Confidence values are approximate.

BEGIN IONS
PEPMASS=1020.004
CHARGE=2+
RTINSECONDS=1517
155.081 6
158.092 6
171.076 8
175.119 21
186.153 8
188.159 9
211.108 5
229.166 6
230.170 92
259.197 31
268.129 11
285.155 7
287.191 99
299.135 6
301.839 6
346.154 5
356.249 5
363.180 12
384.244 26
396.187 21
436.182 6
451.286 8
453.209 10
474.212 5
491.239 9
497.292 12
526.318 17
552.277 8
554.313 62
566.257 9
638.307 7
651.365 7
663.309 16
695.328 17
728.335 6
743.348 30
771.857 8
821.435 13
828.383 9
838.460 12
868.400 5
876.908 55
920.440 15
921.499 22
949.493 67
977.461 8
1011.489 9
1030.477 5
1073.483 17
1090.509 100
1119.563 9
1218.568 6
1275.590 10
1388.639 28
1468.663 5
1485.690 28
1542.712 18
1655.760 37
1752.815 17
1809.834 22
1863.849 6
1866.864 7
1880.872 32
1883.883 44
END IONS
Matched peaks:
- 175.119: y1
- 363.180: y3
- 491.239: y4
- 638.307: y5
- 695.328: y6
- 920.440: y8
- 977.461: y9
- 1090.509: y10
- 1218.568: y11
- 1275.590: y12
- 1388.639: y13
- 1485.690: y14
- 743.348: y14++
- 1542.712: y15
- 771.857: y15++
- 1655.760: y16
- 828.383: y16++
- 1752.815: y17
- 876.908: y17++
- 287.191: b1
- 384.244: b2
- 497.292: b3
- 554.313: b4
- 651.365: b5
- 821.435: b7
- 949.493: b8
- 1119.563: b10
- 158.092: y1-NH3
- 346.154: y3-NH3
- 474.212: y4-NH3
- 1073.483: y10-NH3
- 1468.663: y14-NH3
- 868.400: y17-NH3++
- 259.197: a1
- 356.249: a2
- 526.318: a4
- 921.499: a8
- 1011.489: parent-NH3++
- 155.081: internal-GP
- 171.076: internal-P[+15.9949]G
- 211.108: internal-PP[+15.9949]
- 268.129: internal-PP[+15.9949]G
- 299.135: internal-P[+15.9949]GQ
- 396.187: internal-PP[+15.9949]GQ
- 453.209: internal-P[+15.9949]GPQG
- 566.257: internal-P[+15.9949]GPP[+15.9949]GQ
- 230.170: cleaved tag
Sequence: [+229.1629]-GPP[+15.9949]GPP[+15.9949]GQP[+15.9949]GPQGFQGMR (prob. 90%)
Mods: a TMT 6/10/11-plex tag on the N-terminus, oxidation on P3, oxidation on P6 and oxidation on P9; Calculated monoisotopic mass: 2037.9893 Da; Intensity explained: 83%; Bond coverage: 15 of 17; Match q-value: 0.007; Protein match: Type I collagen (A0A3G1ZIU1); Position in protein: 124-141; Precursor neutral mass: 2037.993 Da; Residues the ladder does not order: P11-Q12, G16-M17

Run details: The sample derives from Haliotis discus hannai. Conditions of this sample: run type: fraction series; material: cerebral ganglion; time of day: 00:00 (group D) and 12:00 (group L) mixed in TMT set. The protease here was trypsin. The measurements used LTQ FT as the mass spectrometer and HCD for fragmentation.